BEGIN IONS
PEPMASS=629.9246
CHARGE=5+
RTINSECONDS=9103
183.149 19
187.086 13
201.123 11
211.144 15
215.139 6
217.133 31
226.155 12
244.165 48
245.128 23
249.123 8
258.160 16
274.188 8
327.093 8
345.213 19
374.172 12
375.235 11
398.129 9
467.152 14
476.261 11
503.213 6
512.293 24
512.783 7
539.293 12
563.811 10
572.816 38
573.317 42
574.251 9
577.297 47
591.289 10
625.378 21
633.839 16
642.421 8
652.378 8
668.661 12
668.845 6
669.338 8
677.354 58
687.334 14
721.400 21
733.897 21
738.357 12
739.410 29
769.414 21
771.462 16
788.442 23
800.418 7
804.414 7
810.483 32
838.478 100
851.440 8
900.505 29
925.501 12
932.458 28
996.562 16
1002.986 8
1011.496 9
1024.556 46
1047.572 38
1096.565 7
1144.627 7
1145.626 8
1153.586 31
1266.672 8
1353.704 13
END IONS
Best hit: none found

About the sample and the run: Taxonomy: Chlorobaculum tepidum TLS. The sample: material: whole cell lysate; time: 20 hours post incubation. Digested with trypsin. Fragmentation was carried out by HCD.